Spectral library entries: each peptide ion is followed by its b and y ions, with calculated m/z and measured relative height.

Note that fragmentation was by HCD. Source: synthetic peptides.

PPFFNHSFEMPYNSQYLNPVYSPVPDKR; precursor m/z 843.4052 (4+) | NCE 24
175.119	5 "y1+"
303.214	33 "y2+"
342.181	2 "b3+"
356.211	7 "y6++"
370.679	5 "b6++"
399.727	7 "y7++"
414.195	13 "b7++"
481.259	10 "y8++"
487.730	8 "b8++"
515.294	12 "y4+"
552.251	100 "b9++"
579.319	27 "y10++"
603.293	2 "b5+"
617.771	65 "b10++"
636.341	13 "y11++"
666.298	12 "b11++"
692.883	7 "y12++"
711.415	35 "y6+"
713.029	47 "y18+++"
740.352	8 "b6+"
747.829	12 "b12++"
756.709	12 "y19+++"
774.414	13 "y13++"
798.447	33 "y7+"
804.851	15 "b13++"
827.383	5 "b7+"
838.444	10 "y14++"
848.367	10 "b14++"
881.960	20 "y15++"
912.396	20 "b15++"
938.981	30 "y16++"
961.510	52 "y8+"
974.452	3 "b8+"
993.928	23 "b16++"
1020.513	13 "y17++"
1050.470	10 "b17++"
1069.039	82 "y18++"
1103.495	20 "b9+"
1107.491	25 "b18++"
1134.560	8 "y19++"
1157.631	33 "y10+"
1199.081	7 "y20++"
1205.552	2 "b20++"
1234.535	42 "b10+"
1271.674	10 "y11+"
1331.588	2 "b11+"
1384.758	2 "y12+"
1494.651	2 "b12+"

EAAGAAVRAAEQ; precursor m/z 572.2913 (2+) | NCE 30
147.076	45 "y1+"
201.087	39 "b2+"
272.124	12 "b3+"
276.119	8 "y2+"
329.146	8 "b4+"
400.183	6 "b5+"
471.220	6 "b6+"
472.251	6 "y10++"
574.294	41 "y5+"
673.363	59 "y6+"
726.389	12 "b8+"
744.400	100 "y7+"
797.426	16 "b9+"
815.437	31 "y8+"
868.464	12 "b10+"
872.458	75 "y9+"
943.496	69 "y10+"
997.506	20 "b11+"
1014.533	4 "y11+"

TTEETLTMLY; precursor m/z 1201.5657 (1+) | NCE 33
203.103	25 "b2+"
295.165	19 "y2+"
332.145	28 "b3+"
426.206	5 "y3+"
461.188	100 "b4+"
562.235	64 "b5+"
675.320	38 "b6+"
776.367	41 "b7+"
907.408	18 "b8+"
1020.492	6 "b9+"

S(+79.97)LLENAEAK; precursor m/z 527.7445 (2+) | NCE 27
147.113	6 "y1+"
218.150	17 "y2+"
281.090	9 "b2+"
347.193	4 "y3+"
387.703	24 "y7++"
394.174	12 "b3+"
418.230	6 "y4+"
444.245	2 "y8++"
532.273	30 "y5+"
661.315	100 "y6+"
774.399	79 "y7+"
887.483	9 "y8+"

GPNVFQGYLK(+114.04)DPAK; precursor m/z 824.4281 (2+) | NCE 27
147.113	12 "y1+"
155.081	10 "b2+"
218.150	9 "y2+"
269.124	37 "b3+"
315.203	65 "y3+"
368.193	50 "b4+"
430.230	31 "y4+"
515.261	25 "b5+"
643.320	22 "b6+"
672.367	26 "y5+"
690.370	6 "y11++"
700.341	5 "b7+"
747.391	3 "y12++"
785.452	26 "y6+"
795.917	10 "y13++"
863.405	6 "b8+"
948.515	21 "y7+"
976.489	8 "b9+"
1005.536	100 "y8+"
1133.595	50 "y9+"
1218.627	12 "b10+"
1280.663	98 "y10+"
1333.654	21 "b11+"
1379.732	14 "y11+"
1493.775	7 "y12+"

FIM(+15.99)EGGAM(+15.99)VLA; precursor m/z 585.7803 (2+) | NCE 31
203.139	39 "y2+"
261.160	6 "b2+"
408.195	9 "b3+"
537.238	5 "b4+"
594.259	6 "b5+"
651.281	10 "b6+"
722.318	100 "b7+"
869.353	82 "b8+"
968.422	29 "b9+"

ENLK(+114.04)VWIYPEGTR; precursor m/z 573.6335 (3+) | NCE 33
175.119	3 "y1+"
244.093	5 "b2+"
280.145	29 "y5++"
333.188	12 "y3+"
357.177	1 "b3+"
361.677	8 "y6++"
442.735	1 "b6++"
462.231	11 "y4+"
559.283	100 "y5+"
599.315	2 "b4+"
698.383	3 "b5+"
722.347	37 "y6+"
835.431	12 "y7+"
884.462	7 "b6+"
997.547	6 "b7+"
1021.510	4 "y8+"
1120.579	1 "y9+"

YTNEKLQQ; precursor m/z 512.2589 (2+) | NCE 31
147.076	41 "y1+"
265.118	38 "b2+"
275.135	11 "y2+"
388.219	5 "y3+"
430.727	6 "y7++"
508.204	9 "b4+"
516.314	13 "y4+"
645.357	20 "y5+"
749.383	11 "b6+"
759.400	100 "y6+"
860.447	46 "y7+"
877.441	15 "b7+"

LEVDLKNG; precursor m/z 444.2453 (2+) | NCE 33
190.082	10 "y2+"
243.134	100 "b2+"
318.177	54 "y3+"
342.202	3 "b3+"
431.261	39 "y4+"
457.229	8 "b4+"
546.288	31 "y5+"
570.313	21 "b5+"
645.357	42 "y6+"
774.399	17 "y7+"